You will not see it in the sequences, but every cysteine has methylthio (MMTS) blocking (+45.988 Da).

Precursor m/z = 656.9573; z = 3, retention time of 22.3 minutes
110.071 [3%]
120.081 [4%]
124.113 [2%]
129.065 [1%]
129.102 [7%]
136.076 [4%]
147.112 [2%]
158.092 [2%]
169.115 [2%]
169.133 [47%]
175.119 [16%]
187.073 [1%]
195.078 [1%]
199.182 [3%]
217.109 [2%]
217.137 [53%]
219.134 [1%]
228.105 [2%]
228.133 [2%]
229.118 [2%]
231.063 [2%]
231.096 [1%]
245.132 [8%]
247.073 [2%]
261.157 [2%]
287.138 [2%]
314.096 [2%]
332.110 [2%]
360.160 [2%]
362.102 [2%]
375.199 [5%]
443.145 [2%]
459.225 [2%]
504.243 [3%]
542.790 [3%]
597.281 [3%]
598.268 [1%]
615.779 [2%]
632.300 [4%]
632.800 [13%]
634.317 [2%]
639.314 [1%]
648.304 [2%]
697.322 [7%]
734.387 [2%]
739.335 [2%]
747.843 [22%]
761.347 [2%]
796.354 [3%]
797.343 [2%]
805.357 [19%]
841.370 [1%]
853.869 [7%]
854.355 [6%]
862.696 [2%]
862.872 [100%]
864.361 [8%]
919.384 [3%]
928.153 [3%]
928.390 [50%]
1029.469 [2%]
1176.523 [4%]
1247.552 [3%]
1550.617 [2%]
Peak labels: 175.119 -> y1 +R; 375.199 -> y3 +AE; 504.243 -> y4 +E; 632.300 -> y5 +Q; 761.347 -> y6 +E; 459.225 -> y7++ +R; 597.281 -> y9++ +FE; 632.800 -> y10++ +A; 697.322 -> y11++ +E; 747.843 -> y12++ +T; 805.357 -> y13++ +D; 862.872 -> y14++ +D; 928.390 -> y15++ +M; 245.132 -> b2 +IM; 360.160 -> b3 +D; 158.092 -> y1-NH3; 287.138 -> y2-NH3; 1029.469 -> y8-NH3; 1176.523 -> y9-NH3; 739.335 -> y12-NH3++; 796.354 -> y13-H2O++; 853.869 -> y14-H2O++; 854.355 -> y14-NH3++; 919.384 -> y15-H2O++; 217.137 -> a2; 231.063 -> int DD; 231.096 -> int TE; 247.073 -> int MD; 314.096 -> int DDT-H2O; 332.110 -> int DDT; 362.102 -> int MDD; 120.081 -> immonium F
Candidate: IMDDTEAFEREQEAER (prob. 0.99)
Chemical formula: C80H125N23O33S; Monoisotopic mass: 1967.8531 Da; Precursor mass error: -1.5 ppm; Intensity explained: 75%; Backbone bonds with an ion: 13 of 15; Measured neutral mass: 1967.850 Da

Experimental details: Protease: trypsin. The instrument in this experiment was Orbitrap Exploris 480; ions were fragmented by HCD.